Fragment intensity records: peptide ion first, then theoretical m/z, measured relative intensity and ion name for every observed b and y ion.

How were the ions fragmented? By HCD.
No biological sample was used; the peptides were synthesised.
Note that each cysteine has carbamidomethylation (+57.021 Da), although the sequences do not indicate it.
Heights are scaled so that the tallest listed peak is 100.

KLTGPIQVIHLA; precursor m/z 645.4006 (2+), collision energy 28
-----
(203.139 7) "y2+"
(242.186 13) "b2+"
(340.198 33) "y3+"
(343.234 8) "b3+"
(369.729 1) "b7++"
(400.255 4) "b4+"
(419.263 5) "b8++"
(445.777 4) "y8++"
(453.282 7) "y4+"
(474.287 2) "y9++"
(524.811 3) "y10++"
(544.335 100) "b10++"
(552.350 5) "y5+"
(581.353 2) "y11++"
(600.877 51) "b11++"
(610.392 5) "b6+"
(680.409 4) "y6+"
(738.451 4) "b7+"
(793.493 1) "y7+"
(837.519 12) "b8+"
(890.546 8) "y8+"
(947.567 12) "y9+"
(950.603 38) "b9+"
(1048.615 27) "y10+"
(1087.662 6) "b10+"
(1161.699 8) "y11+"
-----

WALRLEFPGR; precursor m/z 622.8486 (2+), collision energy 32
-----
(175.119 65) "y1+"
(232.140 5) "y2+"
(258.124 40) "b2+"
(329.193 34) "y3+"
(371.208 6) "b3+"
(385.221 2) "b6++"
(437.748 9) "y7++"
(458.756 3) "b7++"
(476.262 100) "y4+"
(494.290 13) "y8++"
(507.282 2) "b8++"
(527.309 28) "b4+"
(529.809 9) "y9++"
(605.304 38) "y5+"
(640.393 7) "b5+"
(718.388 58) "y6+"
(769.436 88) "b6+"
(874.489 2) "y7+"
(916.504 67) "b7+"
(1070.578 38) "b9+"
-----

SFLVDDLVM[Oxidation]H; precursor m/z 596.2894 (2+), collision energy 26
-----
(156.077 5) "y1+"
(235.108 100) "b2+"
(303.112 18) "y2+"
(348.192 78) "b3+"
(402.181 12) "y3+"
(422.697 2) "y7++"
(447.260 12) "b4+"
(479.239 26) "y8++"
(515.265 7) "y4+"
(552.773 3) "y9++"
(562.287 2) "b5+"
(630.292 14) "y5+"
(677.314 1) "b6+"
(745.319 80) "y6+"
(844.387 69) "y7+"
(957.471 46) "y8+"
-----

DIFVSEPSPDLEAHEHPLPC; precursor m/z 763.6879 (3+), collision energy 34
-----
(179.048 15) "y1+"
(229.118 31) "b2+"
(276.101 100) "y2+"
(376.187 25) "b3+"
(389.185 2) "y3+"
(445.203 2) "y7++"
(475.255 2) "b4+"
(486.238 6) "y4+"
(623.297 2) "y5+"
(707.825 10) "y12++"
(751.341 2) "y13++"
(752.340 2) "y6+"
(799.867 15) "y14++"
(889.398 2) "y7+"
(907.904 3) "y16++"
(960.436 3) "y8+"
(1089.478 2) "y9+"
(1202.562 1) "y10+"
(1414.642 3) "y12+"
-----

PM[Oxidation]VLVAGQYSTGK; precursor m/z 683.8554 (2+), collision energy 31
-----
(147.113 9) "y1+"
(204.134 15) "y2+"
(245.095 100) "b2+"
(305.182 12) "y3+"
(344.164 67) "b3+"
(392.214 18) "y4+"
(457.248 38) "b4+"
(512.277 5) "y10++"
(555.277 13) "y5+"
(556.316 16) "b5+"
(627.353 9) "b6+"
(635.329 2) "y12++"
(740.357 40) "y7+"
(811.394 79) "y8+"
(910.463 62) "y9+"
(975.497 1) "b9+"
(1023.547 59) "y10+"
(1122.615 50) "y11+"
(1269.651 6) "y12+"
-----

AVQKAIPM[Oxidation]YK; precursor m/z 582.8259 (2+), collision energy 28
-----
(147.113 8) "y1+"
(171.113 21) "b2+"
(299.171 26) "b3+"
(310.176 14) "y2+"
(354.724 3) "b7++"
(427.266 5) "b4+"
(428.241 3) "b8++"
(433.744 6) "y7++"
(457.212 2) "y3+"
(497.773 30) "y8++"
(498.303 24) "b5+"
(547.307 13) "y9++"
(554.264 100) "y4+"
(611.388 32) "b6+"
(667.348 26) "y5+"
(708.440 1) "b7+"
(738.385 64) "y6+"
(855.476 7) "b8+"
(866.480 49) "y7+"
(994.539 19) "y8+"
(1018.539 3) "b9+"
-----

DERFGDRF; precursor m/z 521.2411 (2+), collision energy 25
-----
(166.086 2) "y1+"
(245.077 2) "b2+"
(322.187 9) "y2+"
(399.206 8) "y6++"
(401.178 2) "b3+"
(438.702 4) "b7++"
(463.728 100) "y7++"
(494.236 2) "y4+"
(605.268 1) "b5+"
(641.304 4) "y5+"
(720.295 9) "b6+"
-----

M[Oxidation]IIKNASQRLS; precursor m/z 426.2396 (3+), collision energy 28
-----
(106.050 12) "y1+"
(219.134 3) "y2+"
(252.150 2) "y4++"
(261.127 21) "b2+"
(295.666 14) "y5++"
(308.678 4) "b5++"
(331.185 4) "y6++"
(344.197 7) "b6++"
(374.211 15) "b3+"
(375.235 29) "y3+"
(387.713 2) "b7++"
(388.206 2) "y7++"
(452.254 70) "y8++"
(502.306 3) "b4+"
(503.294 98) "y4+"
(508.796 100) "y9++"
(529.792 5) "b9++"
(565.338 21) "y10++"
(586.334 2) "b10++"
(590.326 78) "y5+"
(616.349 8) "b5+"
(661.363 33) "y6+"
(687.386 4) "b6+"
(775.406 41) "y7+"
(903.501 4) "y8+"
-----

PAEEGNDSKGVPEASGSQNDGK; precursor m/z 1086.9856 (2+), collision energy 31
-----
(204.134 8) "y2+"
(298.140 9) "b3+"
(319.161 5) "y3+"
(427.182 8) "b4+"
(433.204 6) "y4+"
(705.316 10) "y7+"
(713.274 20) "b7+"
(792.348 8) "y8+"
(863.385 13) "y9+"
(928.401 13) "b9+"
(938.419 9) "y19++"
(985.422 32) "b10+"
(1084.491 70) "b11+"
(1089.481 100) "y11+"
(1245.571 19) "y13+"
(1381.623 9) "b14+"
(1460.698 14) "y15+"
(1575.724 7) "y16+"
(1740.767 5) "b18+"
-----

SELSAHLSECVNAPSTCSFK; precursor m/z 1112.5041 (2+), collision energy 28
-----
(381.213 5) "y3+"
(541.244 14) "y4+"
(625.294 51) "b6+"
(642.292 6) "y5+"
(729.324 4) "y6+"
(738.378 70) "b7+"
(825.410 16) "b8+"
(826.376 100) "y7+"
(868.890 64) "y15++"
(897.413 30) "y8+"
(904.409 20) "y16++"
(947.925 28) "y17++"
(954.453 20) "b9+"
(1004.467 28) "y18++"
(1011.456 38) "y9+"
(1110.525 6) "y10+"
(1114.483 12) "b10+"
(1213.552 25) "b11+"
(1270.555 22) "y11+"
(1327.595 20) "b12+"
(1398.632 51) "b13+"
(1486.630 53) "y13+"
(1599.714 15) "y14+"
-----